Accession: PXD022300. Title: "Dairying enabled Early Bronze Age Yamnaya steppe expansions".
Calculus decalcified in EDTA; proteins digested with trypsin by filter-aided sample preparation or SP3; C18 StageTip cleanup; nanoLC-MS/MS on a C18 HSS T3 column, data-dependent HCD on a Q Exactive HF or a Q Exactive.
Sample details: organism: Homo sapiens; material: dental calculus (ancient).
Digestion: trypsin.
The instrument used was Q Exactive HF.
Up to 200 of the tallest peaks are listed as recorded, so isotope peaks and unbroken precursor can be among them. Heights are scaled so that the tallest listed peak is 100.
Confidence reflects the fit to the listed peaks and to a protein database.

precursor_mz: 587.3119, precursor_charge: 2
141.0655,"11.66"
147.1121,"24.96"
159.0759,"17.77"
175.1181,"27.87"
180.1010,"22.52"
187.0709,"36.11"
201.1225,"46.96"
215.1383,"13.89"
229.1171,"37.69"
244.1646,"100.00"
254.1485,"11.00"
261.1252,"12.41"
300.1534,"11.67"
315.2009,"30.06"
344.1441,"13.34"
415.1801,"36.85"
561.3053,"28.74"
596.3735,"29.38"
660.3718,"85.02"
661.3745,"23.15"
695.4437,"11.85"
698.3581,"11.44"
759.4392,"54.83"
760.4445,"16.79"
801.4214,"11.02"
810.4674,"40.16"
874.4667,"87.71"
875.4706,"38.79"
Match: ADIDVVM[Oxidation]VAPK
Certainty: 99%
Molecular formula: C51H88N12O17S | Calculated monoisotopic mass: 1172.6111 Da | Precursor mass error: -1.6 ppm | Explained intensity: 86% | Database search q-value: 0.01 | Termini: one end was not made by the enzyme | Order not shown by the fragments: A1-D2, M7-V8
Peak labels: 147.1121 y1, 159.0759 a2, 187.0709 b2, 201.1225 internal DI-28, 229.1171 internal DI, 244.1646 y2, 300.1534 b3, 315.2009 y3, 344.1441 internal DID, 415.1801 b4, 561.3053 y5, 596.3735 y6-64, 660.3718 y6, 661.3745 y6 M+1, 695.4437 y7-64, 759.4392 y7, 760.4445 y7 M+1, 810.4674 y8-64, 874.4667 y8, 875.4706 y8 M+1